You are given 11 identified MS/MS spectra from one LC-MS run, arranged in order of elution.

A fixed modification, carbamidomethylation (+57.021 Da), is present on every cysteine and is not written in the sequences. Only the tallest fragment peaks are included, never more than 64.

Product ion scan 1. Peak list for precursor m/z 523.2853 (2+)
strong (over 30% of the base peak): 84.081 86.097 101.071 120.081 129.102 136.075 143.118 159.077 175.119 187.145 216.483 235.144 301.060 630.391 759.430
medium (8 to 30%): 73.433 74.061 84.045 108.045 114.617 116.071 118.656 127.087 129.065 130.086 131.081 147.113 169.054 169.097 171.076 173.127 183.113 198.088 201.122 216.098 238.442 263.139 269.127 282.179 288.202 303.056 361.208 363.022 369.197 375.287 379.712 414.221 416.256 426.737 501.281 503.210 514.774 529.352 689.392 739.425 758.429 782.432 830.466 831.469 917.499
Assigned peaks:
ion	m/z
immonium T	74.061
immonium E-H2O	84.045
immonium L/I	86.097
a2	101.071
b2	129.065
y1	175.119
b3-H2O	198.088
b3	216.098
b4-H2O	269.127
y2	288.202
y3	416.256
precursor-NH3++	514.774
y4	529.352
y5	630.391
y6	759.430
y7	830.466
y7 isotope	831.469
y8	917.499
Candidate: GASAETLQLR
Conf.: almost certain
Formula: C43H76N14O16 | Monoisotopic mass: 1044.5564 Da

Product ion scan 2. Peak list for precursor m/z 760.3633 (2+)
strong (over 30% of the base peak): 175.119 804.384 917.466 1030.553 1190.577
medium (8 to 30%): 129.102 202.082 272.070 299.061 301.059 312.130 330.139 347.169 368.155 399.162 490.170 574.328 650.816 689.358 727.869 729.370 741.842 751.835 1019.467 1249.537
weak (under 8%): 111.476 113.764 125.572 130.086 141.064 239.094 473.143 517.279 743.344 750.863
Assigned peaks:
ion	m/z
y1	175.119
b2	202.082
b3-H2O	312.130
b3	330.139
b4-NH3	473.143
b4	490.170
y5	574.328
y11-H2O++	650.816
y6	689.358
y7	804.384
y8	917.466
y9	1030.553
y10	1190.577
Candidate: NSQCIIDDTQAVR
Conf.: almost certain
Formula: C60H102N20O24S | Monoisotopic mass: 1518.7097 Da

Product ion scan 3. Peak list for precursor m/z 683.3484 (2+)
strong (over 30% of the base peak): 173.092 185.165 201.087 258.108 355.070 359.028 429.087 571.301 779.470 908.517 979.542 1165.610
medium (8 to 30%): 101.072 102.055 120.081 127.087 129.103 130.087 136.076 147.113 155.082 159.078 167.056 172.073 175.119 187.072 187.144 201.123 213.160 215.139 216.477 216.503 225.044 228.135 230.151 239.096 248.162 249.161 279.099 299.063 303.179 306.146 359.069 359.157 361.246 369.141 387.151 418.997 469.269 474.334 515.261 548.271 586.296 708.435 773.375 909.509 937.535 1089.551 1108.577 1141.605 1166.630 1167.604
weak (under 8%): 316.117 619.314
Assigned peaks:
ion	m/z
immonium E	102.055
y1-H2O	129.103
y1-NH3	130.087
immonium Y	136.076
y1	147.113
a2	173.092
b2	201.087
y2-H2O	230.151
y2	248.162
b3	258.108
AAY internal	306.146
EGE internal	316.117
a4	359.157
y3	361.246
b4-H2O	369.141
b4	387.151
y4	474.334
y6	708.435
y7	779.470
y8	908.517
y9	979.542
y10	1108.577
y11	1165.610
Candidate: AEGEAEAAYIITK
Conf.: almost certain
Formula: C60H96N14O22 | Monoisotopic mass: 1364.6824 Da

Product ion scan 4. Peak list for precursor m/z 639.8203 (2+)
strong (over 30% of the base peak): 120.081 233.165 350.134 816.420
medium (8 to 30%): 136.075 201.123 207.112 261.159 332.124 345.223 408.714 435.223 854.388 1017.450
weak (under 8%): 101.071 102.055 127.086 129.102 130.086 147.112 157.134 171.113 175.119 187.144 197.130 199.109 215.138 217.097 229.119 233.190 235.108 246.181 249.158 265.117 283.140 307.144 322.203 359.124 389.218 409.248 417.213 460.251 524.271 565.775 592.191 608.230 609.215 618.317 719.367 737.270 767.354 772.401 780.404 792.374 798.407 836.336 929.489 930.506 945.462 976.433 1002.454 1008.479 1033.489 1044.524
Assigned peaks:
ion	m/z
immonium F	120.081
GI internal	171.113
y1	175.119
PT internal	199.109
DI-CO internal	201.123
a2	207.112
b2-H2O	217.097
DI internal	229.119
b2	235.108
b3-H2O	332.124
y3	345.223
b3	350.134
y8++	408.714
y4	460.251
y6	618.317
y7	719.367
y8-H2O	798.407
y8	816.420
y10	1044.524
Candidate: FSDIPTGTDGIR
Conf.: almost certain
Formula: C55H87N15O20 | Monoisotopic mass: 1277.6252 Da

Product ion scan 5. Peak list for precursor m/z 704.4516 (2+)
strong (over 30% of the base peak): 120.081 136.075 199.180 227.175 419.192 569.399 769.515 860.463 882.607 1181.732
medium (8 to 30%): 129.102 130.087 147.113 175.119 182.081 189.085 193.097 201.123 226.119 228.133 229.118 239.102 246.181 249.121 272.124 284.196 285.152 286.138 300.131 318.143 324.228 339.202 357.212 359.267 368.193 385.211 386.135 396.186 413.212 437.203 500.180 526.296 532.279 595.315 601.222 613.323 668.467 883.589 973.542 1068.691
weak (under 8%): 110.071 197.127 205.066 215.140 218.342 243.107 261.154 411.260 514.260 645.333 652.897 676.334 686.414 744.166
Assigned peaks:
ion	m/z
y1-H2O	129.102
y1-NH3	130.087
y1	147.113
VP internal	197.127
a2	199.180
TV internal	201.123
IT internal	215.140
b2	227.175
LGG internal	228.133
GGQ internal	243.107
y2	246.181
b3	284.196
GGGQ internal	300.131
PII internal	324.228
y3	359.267
ITVP internal	411.260
b6	526.296
y5	569.399
y6	668.467
y7	769.515
y8	882.607
y12	1181.732
Candidate: LLGGGQITVPIIVK
Conf.: almost certain
Formula: C66H118N16O17 | Monoisotopic mass: 1406.8861 Da

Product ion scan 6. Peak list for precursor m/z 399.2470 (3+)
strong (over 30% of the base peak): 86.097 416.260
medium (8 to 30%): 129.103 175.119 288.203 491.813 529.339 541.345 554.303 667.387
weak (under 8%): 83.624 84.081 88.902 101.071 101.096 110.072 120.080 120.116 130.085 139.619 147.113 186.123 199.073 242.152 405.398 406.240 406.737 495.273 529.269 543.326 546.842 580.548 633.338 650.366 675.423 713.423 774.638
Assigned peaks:
ion	m/z
immonium L/I	86.097
immonium Q	101.071
y1	175.119
a2	186.123
y2	288.203
y3	416.260
y8++	491.813
y4	529.339
y9++	541.345
b5	554.303
b6-NH3	650.366
b6	667.387
Candidate: NVRPSLLQIR
Conf.: almost certain
Formula: C52H94N18O14 | Monoisotopic mass: 1194.7197 Da

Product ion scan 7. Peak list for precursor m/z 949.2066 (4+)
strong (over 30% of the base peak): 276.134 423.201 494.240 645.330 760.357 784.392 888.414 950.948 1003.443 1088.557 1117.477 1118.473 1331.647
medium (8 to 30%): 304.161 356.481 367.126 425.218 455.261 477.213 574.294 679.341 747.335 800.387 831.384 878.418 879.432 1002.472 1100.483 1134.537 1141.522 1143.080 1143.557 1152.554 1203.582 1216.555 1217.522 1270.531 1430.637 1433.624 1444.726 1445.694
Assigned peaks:
ion	m/z
b2	276.134
y2	304.161
b3	423.201
NVQI internal	455.261
b4-NH3	477.213
b4	494.240
y5	574.294
y6	645.330
b7-H2O	747.335
y7	760.357
y8	831.384
y9	888.414
y10	1002.472
y11	1117.477
b12-H2O	1203.582
y12	1216.555
Candidate: FQFAPSSIQAGSPNNVQITLDFNTVDNGADAAQAER
Conf.: highly likely
Formula: C163H249N47O58 | Monoisotopic mass: 3792.7980 Da

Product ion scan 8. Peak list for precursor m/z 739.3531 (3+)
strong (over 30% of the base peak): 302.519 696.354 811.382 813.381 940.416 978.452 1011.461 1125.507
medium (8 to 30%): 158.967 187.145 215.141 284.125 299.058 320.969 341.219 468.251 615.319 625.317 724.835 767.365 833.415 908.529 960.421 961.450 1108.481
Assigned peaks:
ion	m/z
PAD internal	284.125
b6	615.319
y5	625.317
y6	696.354
y7	811.382
b8-H2O	813.381
y8	940.416
b9	978.452
y9	1011.461
y10-NH3	1108.481
y10	1125.507
Candidate: FPADAIESFINAEDASEYVK
Conf.: highly likely
Formula: C100H146N22O35 | Monoisotopic mass: 2215.0321 Da

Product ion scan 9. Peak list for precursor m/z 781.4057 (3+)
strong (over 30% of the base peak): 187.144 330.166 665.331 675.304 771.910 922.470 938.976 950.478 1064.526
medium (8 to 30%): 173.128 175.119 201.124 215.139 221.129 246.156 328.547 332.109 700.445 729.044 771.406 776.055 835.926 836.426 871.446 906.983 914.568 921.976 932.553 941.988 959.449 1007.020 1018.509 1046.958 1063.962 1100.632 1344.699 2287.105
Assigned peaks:
ion	m/z
y1	175.119
a2	187.144
b2	215.139
b3	330.166
y11++	665.331
y13++	771.406
y13++ isotope	771.910
y14++	835.926
y14++ isotope	836.426
y15++	871.446
y16++	921.976
y16++ isotope	922.470
y17++	950.478
y18++	1007.020
b19-H2O++	1018.509
y19++	1064.526
Candidate: TLDLGTAEVLPFEVPAEDRNR
Conf.: highly likely
Formula: C102H164N28O35 | Monoisotopic mass: 2341.1914 Da

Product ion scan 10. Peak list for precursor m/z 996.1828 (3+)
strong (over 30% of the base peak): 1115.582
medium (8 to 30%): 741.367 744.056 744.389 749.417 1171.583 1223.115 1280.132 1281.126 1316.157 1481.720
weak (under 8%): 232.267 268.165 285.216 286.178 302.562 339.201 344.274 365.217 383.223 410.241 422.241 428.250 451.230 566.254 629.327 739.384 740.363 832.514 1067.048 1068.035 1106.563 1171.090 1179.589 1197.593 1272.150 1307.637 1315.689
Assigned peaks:
ion	m/z
b3-H2O	268.165
b3	286.178
b4-H2O	339.201
b5-H2O	410.241
QPPV internal	422.241
b5	428.250
y3	451.230
y4	566.254
b7	629.327
b8-H2O	739.384
b8-NH3	740.363
y12++	741.367
y18++	1067.048
y19-H2O++	1106.563
y19++	1115.582
y20-NH3++	1171.090
y20++	1179.589
y21++	1223.115
y22++	1280.132
y23++	1315.689
y12	1481.720
Candidate: ALTAANSQPPVQLVDTPVSLFRDDEFR
Conf.: highly likely
Formula: C132H208N36O43 | Monoisotopic mass: 2985.5196 Da

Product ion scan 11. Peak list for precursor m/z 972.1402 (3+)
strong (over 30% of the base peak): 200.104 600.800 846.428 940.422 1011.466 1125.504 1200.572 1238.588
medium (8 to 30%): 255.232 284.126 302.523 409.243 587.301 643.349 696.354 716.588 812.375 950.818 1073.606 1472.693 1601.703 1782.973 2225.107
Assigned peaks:
ion	m/z
b2	200.104
y3	409.243
b11++	600.800
y6	696.354
b7	846.428
y8	940.422
y9	1011.466
y10	1125.504
b11	1200.572
y11	1238.588
y13	1472.693
y14	1601.703
Candidate: AQLEEKFPADAIESFINAEDASEYVK
Conf.: highly likely
Formula: C130H196N30O46 | Monoisotopic mass: 2913.3920 Da

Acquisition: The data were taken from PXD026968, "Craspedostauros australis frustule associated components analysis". Sample from Craspedostauros australis. Proteomic characterization of frustule associated components (FACs) from the fouling diatom Craspedostauros australis, to identify the polypeptide (caFAP1) that forms the cell wall coating. Anion-exchange purified FACs were analysed as gel bands, and the whole urea/DTT cell wall extract was analysed in gel pieces. Urea/DTT frustule extract or anion-exchange purified FACs run on 6% SDS-PAGE, bands or gel pieces excised, in-gel trypsin digest; nanoLC C18 (30 or 90 min gradient) on Q Exactive HF, DDA. Experimental condition: material: frustule (cell wall) extract. The protease here was trypsin. The experiment used Q Exactive HF as its mass spectrometer.